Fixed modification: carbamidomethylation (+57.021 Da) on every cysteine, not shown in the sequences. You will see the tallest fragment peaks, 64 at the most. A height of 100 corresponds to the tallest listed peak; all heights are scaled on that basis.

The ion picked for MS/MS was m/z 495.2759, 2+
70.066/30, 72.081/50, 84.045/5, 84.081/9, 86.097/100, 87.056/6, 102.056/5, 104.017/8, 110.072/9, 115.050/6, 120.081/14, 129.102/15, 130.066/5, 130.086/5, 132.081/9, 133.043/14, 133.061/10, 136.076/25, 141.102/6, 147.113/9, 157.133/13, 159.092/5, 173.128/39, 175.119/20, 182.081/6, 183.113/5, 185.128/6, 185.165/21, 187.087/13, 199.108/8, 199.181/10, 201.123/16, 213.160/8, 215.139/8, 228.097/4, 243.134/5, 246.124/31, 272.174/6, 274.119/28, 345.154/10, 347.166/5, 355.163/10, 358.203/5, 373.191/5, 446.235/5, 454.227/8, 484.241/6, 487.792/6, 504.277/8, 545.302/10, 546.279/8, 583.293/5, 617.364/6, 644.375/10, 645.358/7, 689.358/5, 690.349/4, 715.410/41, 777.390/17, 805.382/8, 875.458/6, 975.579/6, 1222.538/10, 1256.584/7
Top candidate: VLCLVETR
Confidence: 0.98
Matched intensity: 32% | Taxon: Arabidopsis thaliana | Stretches of unproven order: V1-L2, V5-T7
Identified fragments: 72.08 [imm. V], 84.05 [imm. E-H2O], 86.10 [imm. L/I], 102.06 [imm. E], 133.04 [imm. C(cam)], 175.12 [y1], 185.17 [a2], 213.16 [b2], 373.19 [b3], 504.28 [y4], 617.36 [y5], 777.39 [y6]

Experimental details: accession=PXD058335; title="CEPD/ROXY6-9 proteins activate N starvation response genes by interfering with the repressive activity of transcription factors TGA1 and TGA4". The sample was obtained from Arabidopsis thaliana. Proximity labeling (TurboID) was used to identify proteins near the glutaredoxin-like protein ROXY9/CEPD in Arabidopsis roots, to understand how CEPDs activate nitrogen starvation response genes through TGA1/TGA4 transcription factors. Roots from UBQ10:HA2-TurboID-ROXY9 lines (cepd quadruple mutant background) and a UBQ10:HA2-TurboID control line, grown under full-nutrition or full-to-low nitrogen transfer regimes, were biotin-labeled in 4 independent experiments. The sample: strain: Col-0; material: root; treatment: biotin 150 µM, 1 h; extract: streptavidin pull-down of biotinylated proteins. Protein cleavage by trypsin. Instrument = Q Exactive HF. These are deconvoluted peaks, so an ion of higher charge, the precursor included, can appear at its 1+ m/z.